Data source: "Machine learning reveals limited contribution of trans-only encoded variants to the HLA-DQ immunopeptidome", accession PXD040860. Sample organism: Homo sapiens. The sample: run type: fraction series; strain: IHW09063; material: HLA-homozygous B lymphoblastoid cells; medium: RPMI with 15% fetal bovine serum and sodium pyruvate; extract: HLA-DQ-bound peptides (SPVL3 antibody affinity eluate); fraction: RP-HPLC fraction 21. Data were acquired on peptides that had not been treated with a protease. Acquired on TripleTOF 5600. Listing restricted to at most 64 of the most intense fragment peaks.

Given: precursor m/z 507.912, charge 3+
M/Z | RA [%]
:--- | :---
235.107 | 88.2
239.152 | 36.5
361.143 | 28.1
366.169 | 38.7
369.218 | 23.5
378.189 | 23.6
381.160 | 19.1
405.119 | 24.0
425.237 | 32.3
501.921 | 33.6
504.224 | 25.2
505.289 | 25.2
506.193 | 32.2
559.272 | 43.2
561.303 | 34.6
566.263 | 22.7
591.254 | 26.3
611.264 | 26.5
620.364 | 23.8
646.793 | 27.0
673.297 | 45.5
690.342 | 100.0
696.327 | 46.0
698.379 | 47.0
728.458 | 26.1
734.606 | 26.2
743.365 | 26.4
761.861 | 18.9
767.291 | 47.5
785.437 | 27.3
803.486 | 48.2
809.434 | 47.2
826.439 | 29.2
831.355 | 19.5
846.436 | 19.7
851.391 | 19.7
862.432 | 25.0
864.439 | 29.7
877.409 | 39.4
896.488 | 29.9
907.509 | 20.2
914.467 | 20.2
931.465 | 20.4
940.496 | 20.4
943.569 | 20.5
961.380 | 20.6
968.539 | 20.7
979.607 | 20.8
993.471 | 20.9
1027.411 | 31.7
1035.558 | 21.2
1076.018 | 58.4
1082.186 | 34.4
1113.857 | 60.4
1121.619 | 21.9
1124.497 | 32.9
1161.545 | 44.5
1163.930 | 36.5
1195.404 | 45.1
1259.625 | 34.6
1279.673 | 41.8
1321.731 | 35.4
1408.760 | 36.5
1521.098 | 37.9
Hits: {"DFEQAQLERIADS": "probable, 90%"}
Mods: none | Molecular formula: C64H100N18O25 | Matched intensity: 20% | Backbone bonds with an ion: 5 of 12 | Species: Homo sapiens | Neutral mass: 1520.714 Da | Order not shown by the fragments: D1-F2, E3-A5, Q6-L7, I10-S13
Labelled peaks:
690.342	y6
235.107	a2
559.272	b9++
1259.625	y11
561.303	y5
501.921	precursor-H2O+++
785.437	y7-H2O
591.254	b5
931.465	y8
914.467	y8-NH3